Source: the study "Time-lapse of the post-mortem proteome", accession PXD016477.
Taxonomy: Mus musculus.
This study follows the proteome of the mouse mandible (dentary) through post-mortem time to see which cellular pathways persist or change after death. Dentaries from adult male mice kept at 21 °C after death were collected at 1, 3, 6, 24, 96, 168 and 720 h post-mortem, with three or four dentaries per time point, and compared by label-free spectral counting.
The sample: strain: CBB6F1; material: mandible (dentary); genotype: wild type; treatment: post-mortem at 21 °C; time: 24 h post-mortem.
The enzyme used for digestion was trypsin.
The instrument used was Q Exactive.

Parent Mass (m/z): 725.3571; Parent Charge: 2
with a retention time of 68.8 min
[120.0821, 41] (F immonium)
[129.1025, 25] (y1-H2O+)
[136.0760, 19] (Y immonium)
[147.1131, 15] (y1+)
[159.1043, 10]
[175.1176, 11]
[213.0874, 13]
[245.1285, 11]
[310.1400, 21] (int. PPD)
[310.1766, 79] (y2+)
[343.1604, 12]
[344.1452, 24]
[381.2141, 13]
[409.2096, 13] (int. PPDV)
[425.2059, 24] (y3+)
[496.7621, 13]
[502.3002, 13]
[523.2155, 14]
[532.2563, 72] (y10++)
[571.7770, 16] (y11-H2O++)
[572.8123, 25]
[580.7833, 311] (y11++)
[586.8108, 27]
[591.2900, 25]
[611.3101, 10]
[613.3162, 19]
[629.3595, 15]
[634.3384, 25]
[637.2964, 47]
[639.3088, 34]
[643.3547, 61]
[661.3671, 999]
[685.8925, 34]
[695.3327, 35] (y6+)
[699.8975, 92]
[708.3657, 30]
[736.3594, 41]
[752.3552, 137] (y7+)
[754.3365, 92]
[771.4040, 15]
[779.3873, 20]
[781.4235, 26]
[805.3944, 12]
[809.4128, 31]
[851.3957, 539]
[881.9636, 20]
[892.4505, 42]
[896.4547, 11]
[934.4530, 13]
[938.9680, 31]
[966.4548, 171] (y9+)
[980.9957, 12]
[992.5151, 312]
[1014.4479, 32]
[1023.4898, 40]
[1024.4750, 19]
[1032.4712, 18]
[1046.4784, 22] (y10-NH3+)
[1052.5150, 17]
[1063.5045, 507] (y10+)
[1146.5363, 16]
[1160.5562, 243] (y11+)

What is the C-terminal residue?
K (lysine).

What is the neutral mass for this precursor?
Using (m/z − 1.00728) × 2, the mass is 1448.700 Da.

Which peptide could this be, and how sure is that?
AAFPPDVGGNVDYK (secure)

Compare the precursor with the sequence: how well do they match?
The theoretical m/z is 725.3541, which gives an error of +4.2 ppm.

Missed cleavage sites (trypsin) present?
Missed sites: 0.

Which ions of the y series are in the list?
y1, y2, y3, y6, y7, y9, y10 and y11.